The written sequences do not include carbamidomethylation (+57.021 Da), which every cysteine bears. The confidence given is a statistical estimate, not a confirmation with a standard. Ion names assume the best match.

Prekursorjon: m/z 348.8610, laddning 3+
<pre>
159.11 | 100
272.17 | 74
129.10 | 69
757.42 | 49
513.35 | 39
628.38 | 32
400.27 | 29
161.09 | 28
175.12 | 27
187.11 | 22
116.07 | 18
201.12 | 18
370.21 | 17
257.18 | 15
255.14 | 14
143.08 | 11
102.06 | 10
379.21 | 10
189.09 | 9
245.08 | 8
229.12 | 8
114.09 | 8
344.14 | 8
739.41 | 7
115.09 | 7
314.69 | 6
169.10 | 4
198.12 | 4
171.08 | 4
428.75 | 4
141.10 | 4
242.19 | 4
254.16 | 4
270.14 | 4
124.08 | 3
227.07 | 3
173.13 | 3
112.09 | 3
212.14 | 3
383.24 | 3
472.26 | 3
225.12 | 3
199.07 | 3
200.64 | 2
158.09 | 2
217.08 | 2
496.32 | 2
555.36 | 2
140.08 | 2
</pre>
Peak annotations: 102.06 [imm. E]; 112.09 [imm. R-NH3]; 158.09 [y1-NH3]; 159.11 [int. SV-CO]; 161.09 [a2]; 169.10 [int. SV-H2O]; 171.08 [b2-H2O]; 175.12 [y1]; 187.11 [int. SV]; 189.09 [b2]; 200.64 [y3++]; 201.12 [int. VE-CO]; 217.08 [int. ED-CO]; 227.07 [int. ED-H2O]; 229.12 [int. VE]; 242.19 [int. IK]; 245.08 [int. ED]; 254.16 [y2-H2O]; 255.14 [y2-NH3]; 257.18 [y4++]; 270.14 [b3-H2O]; 272.17 [y2]; 314.69 [y5++]; 344.14 [int. VED]; 370.21 [y6-H2O++]; 379.21 [y6++]; 383.24 [y3-NH3]; 400.27 [y3]; 428.75 [y7++]; 472.26 [y8++]; 496.32 [y4-NH3]; 513.35 [y4]; 628.38 [y5]; 739.41 [y6-H2O]; 757.42 [y6]
Best hit: TSVEDIKPR
Estimated confidence: 99%
PTMs: none
Intensity explained: 81%
Bonds covered: 8 of 8
Residues whose order the peaks leave open: none

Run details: The sample material stems from Synechococcus elongatus PCC 7942 = FACHB-805. Recorded for this sample: strain: PCC 7942; material: isolated thylakoid membranes; genotype: wild type; medium: BG11; treatment: growth light (40 µmol photons m-2 s-1); time: 14 days. Proteins were proteolysed with trypsin. These spectra were measured on Q Exactive.